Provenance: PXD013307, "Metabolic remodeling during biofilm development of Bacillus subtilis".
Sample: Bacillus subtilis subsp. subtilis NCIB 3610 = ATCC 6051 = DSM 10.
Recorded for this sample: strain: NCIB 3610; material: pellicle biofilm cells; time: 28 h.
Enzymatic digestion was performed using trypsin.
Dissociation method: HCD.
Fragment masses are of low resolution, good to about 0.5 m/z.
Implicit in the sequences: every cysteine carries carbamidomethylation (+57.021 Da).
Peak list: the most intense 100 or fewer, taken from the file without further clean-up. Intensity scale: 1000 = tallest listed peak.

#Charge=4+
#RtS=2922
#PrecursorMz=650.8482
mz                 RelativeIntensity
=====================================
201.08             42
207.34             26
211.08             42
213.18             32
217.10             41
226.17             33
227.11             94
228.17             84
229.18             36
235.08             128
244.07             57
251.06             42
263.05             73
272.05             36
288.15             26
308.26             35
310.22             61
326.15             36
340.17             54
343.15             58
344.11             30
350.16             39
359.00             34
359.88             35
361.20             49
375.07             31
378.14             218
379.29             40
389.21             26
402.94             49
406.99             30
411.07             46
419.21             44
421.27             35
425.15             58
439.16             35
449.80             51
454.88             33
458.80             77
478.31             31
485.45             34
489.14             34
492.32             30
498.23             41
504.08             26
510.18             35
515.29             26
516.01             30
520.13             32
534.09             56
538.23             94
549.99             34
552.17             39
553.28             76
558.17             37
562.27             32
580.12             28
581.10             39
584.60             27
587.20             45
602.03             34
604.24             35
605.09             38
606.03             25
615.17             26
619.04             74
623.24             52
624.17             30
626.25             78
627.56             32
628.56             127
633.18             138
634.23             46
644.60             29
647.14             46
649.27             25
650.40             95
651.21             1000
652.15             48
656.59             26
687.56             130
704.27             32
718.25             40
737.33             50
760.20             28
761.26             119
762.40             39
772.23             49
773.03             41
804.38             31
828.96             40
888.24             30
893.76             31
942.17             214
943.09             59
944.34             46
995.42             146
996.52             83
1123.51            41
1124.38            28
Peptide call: VKDFDLPELAVHLQPHGAVMIDR, 0.99
Mods: none
Molecular formula: C117H186N32O33S
Calculated mass: 2599.3581 Da
Mass error: +2.2 ppm
Matched intensity: 29%
Bonds covered: 13 of 22
Source protein: Sporulation killing factor maturation protein SkfB (skfB, O31423)
Location: 6-28
Neutral mass: 2599.364 Da
Order not fixed by the main ion series: V1-D3, F4-L6, P7-E8, A10-V11, P15-H16, I21-R23
Fragment assignments: 211.08 = b2-NH3; 272.05 = y2-H2O; 343.15 = b3; 402.94 = y3; 458.80 = y12^3; 534.09 = y4; 553.28 = y15^3; 587.20 = b5-H2O; 619.04 = y11^2; 628.56 = y17^3; 633.18 = y5; 634.23 = y5 isotope; 687.56 = y12^2; 704.27 = y6; 718.25 = b6; 761.26 = y7; 762.40 = y7 isotope; 772.23 = y14^2; 828.96 = y15^2; 942.17 = y17^2; 995.42 = y9; 996.52 = y9 isotope; 1123.51 = y10; 1124.38 = y10 isotope